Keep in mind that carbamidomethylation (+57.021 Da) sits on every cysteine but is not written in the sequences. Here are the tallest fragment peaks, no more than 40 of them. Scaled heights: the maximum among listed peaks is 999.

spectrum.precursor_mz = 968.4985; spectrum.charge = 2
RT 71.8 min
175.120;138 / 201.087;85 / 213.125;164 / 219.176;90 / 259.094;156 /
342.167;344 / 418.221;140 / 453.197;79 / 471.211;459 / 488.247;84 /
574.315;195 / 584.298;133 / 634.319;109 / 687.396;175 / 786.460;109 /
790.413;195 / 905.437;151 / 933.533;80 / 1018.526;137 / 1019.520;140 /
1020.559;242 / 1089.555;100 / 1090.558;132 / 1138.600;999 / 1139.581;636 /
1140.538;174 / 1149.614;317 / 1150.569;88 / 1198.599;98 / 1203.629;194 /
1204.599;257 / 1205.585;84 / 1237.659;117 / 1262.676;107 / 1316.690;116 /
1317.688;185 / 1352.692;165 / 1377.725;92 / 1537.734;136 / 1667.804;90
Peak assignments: 175.12 is y1 +R; 1138.60 is y10; 1237.66 is y11 +V; 1352.69 is y12 +D; 213.13 is b2 +[Formyl]-LA; 342.17 is b3 +E; 471.21 is b4 +E; 584.30 is b5 +L; 453.20 is b4-H2O; 1139.58 is b10-H2O; 201.09 is int AE; 259.09 is int EE
Proposed sequence: [Formyl]-LAEELDVPVYLYGEAAR (prob. 40%)

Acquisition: The sample derives from Homo sapiens. The sample: material: kidney biopsy, formalin-fixed paraffin-embedded; clinical group: focal segmental glomerulosclerosis (children). enzyme=trypsin. For these measurements the instrument was Q Exactive HF and fragmentation was done by HCD.